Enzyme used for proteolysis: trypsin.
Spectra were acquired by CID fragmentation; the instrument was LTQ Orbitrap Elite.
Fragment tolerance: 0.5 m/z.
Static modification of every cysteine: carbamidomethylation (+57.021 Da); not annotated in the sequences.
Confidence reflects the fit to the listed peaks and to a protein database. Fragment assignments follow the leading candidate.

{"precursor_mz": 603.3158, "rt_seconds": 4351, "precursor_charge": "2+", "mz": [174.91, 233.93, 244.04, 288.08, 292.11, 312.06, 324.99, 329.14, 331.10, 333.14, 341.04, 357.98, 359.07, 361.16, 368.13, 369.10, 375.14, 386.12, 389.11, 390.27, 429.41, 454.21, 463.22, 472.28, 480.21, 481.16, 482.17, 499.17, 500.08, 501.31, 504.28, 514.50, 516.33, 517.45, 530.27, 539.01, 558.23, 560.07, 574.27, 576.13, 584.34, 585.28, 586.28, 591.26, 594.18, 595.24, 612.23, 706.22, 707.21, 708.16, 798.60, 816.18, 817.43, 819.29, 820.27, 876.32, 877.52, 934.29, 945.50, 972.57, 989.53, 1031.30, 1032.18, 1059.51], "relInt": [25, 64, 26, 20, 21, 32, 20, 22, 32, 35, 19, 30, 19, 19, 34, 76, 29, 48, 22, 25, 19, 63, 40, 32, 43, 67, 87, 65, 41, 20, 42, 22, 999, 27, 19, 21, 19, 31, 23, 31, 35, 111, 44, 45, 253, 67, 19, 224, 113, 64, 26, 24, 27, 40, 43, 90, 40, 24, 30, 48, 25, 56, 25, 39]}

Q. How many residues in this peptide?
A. 12 amino acid residues.

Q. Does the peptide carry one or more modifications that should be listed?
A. Yes, namely oxidation on M9.

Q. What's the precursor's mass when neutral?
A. Result 1204.617 Da; calc: (m/z − 1.00728) × 2.

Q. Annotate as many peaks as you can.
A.
m/z 174.91: b(2)
m/z 233.93: y(2)
m/z 244.04: a(3)
m/z 329.14: b(4)
m/z 333.14: y(3)
m/z 368.13: b(5)-H2O
m/z 386.12: b(5)
m/z 463.22: y(4)-NH3
m/z 480.21: y(4)
m/z 481.16: b(6)-H2O
m/z 482.17: b(6)-NH3
m/z 499.17: b(6)
m/z 516.33: y(10)^2
m/z 576.13: y(5)-H2O
m/z 612.23: b(7)
m/z 820.27: y(7)
m/z 934.29: y(9)
m/z 972.57: b(10)
m/z 1059.51: b(11)

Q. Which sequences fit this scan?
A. SSPGGLLNM(ox)VSK
Conf.: almost certain, 99%